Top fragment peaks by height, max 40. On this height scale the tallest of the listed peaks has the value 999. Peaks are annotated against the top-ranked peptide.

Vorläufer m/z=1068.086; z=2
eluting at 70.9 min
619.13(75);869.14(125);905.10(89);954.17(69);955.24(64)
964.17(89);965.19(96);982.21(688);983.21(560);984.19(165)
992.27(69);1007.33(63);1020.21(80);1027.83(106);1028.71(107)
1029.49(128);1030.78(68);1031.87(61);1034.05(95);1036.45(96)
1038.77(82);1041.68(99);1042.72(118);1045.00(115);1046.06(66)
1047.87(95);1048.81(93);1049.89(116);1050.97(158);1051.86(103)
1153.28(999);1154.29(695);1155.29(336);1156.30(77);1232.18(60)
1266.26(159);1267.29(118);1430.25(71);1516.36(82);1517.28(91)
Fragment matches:
- 1153.28: y10
- 1266.26: y11
- 1516.36: y13
- 619.13: b5
- 869.14: b7
- 982.21: b8
- 964.17: b8-H2O
- 965.19: b8-NH3
- 954.17: a8
- 1154.29: y10 iso1
- 1267.29: y11 iso1
- 1517.28: y13 iso1
Call: KFETLSYLPPLTDEQLLK
Probability: 60%
Neutral mass: 2134.157 Da

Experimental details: Enzyme used for proteolysis: trypsin. Spectra were acquired by CID fragmentation. Fragments were measured at unit resolution, so match them within 0.5 m/z.